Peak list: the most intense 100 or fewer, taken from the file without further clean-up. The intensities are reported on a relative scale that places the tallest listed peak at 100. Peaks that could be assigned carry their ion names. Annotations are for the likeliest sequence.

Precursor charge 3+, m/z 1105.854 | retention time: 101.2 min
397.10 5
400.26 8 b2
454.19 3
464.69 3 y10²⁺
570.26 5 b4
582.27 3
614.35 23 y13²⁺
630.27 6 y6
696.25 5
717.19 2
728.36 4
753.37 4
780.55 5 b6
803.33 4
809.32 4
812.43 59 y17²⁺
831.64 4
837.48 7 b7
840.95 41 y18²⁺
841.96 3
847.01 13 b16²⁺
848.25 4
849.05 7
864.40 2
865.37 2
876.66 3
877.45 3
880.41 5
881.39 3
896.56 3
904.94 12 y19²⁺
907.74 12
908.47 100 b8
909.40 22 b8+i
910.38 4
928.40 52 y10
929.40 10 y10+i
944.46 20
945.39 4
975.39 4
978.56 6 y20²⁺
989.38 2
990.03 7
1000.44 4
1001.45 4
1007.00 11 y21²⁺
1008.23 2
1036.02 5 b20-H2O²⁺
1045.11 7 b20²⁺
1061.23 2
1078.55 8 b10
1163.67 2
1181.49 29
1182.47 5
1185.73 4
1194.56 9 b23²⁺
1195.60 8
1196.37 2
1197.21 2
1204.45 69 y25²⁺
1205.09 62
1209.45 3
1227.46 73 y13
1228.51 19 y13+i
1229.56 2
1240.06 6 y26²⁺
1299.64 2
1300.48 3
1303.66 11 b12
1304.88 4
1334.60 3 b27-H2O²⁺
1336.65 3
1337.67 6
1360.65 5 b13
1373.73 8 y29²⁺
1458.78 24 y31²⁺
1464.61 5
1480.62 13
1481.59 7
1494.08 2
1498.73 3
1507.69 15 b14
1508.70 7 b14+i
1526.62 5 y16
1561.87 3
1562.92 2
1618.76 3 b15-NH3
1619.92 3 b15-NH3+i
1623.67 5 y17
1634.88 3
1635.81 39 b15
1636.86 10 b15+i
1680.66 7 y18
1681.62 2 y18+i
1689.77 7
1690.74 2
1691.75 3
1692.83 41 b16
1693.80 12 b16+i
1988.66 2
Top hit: [TMT6plex]-GLP[Oxidation]GP[Oxidation]PGAP[Oxidation]GPQGFQGPP[Oxidation]GEP[Oxidation]GEPGGSGP[Oxidation]MGPR
P(correct): 55%
Other possibilities: [TMT6plex]-GLP[Oxidation]GP[Oxidation]PGAP[Oxidation]GPQGFQGPP[Oxidation]GEP[Oxidation]GEP[Oxidation]GGSGPMGPR (confidence 10%); [TMT6plex]-GLP[Oxidation]GPP[Oxidation]GAP[Oxidation]GPQGFQGPP[Oxidation]GEPGEP[Oxidation]GGSGP[Oxidation]MGPR (confidence 5%); other (confidence 30%)

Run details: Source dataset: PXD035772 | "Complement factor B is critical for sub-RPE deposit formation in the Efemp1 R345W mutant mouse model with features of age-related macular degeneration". Organism of origin: Mus musculus. Enzyme: trypsin. Peptides were fragmented with CID and the spectra were recorded on Orbitrap Fusion Lumos. Fragment tolerance: 0.5 m/z.